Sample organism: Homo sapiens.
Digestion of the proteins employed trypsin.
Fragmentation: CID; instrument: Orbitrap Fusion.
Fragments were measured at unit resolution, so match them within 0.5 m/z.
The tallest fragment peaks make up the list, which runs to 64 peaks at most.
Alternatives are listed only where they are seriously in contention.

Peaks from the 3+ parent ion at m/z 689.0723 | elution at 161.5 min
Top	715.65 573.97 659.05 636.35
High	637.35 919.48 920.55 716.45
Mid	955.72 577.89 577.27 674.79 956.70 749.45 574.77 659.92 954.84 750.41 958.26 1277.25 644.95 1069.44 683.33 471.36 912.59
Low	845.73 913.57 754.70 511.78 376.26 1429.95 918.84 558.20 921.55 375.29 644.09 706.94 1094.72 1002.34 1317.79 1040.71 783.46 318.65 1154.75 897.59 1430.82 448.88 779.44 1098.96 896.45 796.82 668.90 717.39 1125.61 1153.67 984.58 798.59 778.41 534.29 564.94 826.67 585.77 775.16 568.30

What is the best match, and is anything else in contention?
(+229.16)-GPLASQISGLYLPYK(+229.16) 99%

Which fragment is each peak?
376.26 (y1); 636.35 (y3); 318.65 (y3^2+); 375.29 (y4^2+); 912.59 (y5); 783.46 (b6); 1040.71 (b9); 1153.67 (b10); 577.27 (b10^2+); 659.05 (b11^2+); 1429.95 (b12); 715.65 (b12^2+); 845.73 (b14^2+); 511.78 (b9-H2O^2+); 749.45 (y4 or y11^2+); 683.33 (parent-H2O^3+); 1430.82 (b12 13C)

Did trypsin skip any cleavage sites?
Count: 0.